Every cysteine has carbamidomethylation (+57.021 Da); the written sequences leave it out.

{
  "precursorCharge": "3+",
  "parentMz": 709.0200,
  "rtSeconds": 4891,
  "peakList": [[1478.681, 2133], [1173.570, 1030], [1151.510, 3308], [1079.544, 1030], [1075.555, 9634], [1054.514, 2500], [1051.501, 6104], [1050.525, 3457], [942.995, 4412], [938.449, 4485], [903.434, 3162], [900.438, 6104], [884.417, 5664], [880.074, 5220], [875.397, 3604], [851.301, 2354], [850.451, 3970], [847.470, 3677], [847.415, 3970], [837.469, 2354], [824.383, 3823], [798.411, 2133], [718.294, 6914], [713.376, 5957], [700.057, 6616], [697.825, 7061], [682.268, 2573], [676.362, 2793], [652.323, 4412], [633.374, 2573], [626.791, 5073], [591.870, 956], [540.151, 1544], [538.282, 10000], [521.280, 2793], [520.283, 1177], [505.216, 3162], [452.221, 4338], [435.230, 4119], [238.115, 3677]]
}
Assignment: LHYAYPTGFPMDVLELMK (strong)
Modifications: none; Molecular formula: C100H149N21O26S2; Monoisotopic mass: 2124.0424 Da; Error: -2.0 ppm; Matched intensity: 26%; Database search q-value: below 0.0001; Precursor neutral mass: 2124.038 Da; Residues whose order the peaks leave open: L1-G8, P10-M11, D12-V13, E15-K18
Peak identities: 520.283 y4, 633.374 y5, 847.470 y7, 1075.555 y9, 538.282 y9(2+), 903.434 b8, 452.221 b8(2+), 1050.525 b9, 847.415 y15-H2O(2+)

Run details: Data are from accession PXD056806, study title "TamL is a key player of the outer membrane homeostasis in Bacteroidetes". Sample: Flavobacterium johnsoniae. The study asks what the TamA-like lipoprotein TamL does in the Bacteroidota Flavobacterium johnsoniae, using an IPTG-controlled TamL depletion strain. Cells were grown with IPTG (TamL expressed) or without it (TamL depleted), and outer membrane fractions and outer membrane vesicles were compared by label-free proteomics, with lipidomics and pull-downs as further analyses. Recorded for this sample: medium: CYE medium. Digestion of the proteins employed trypsin. Source instrument: timsTOF Pro.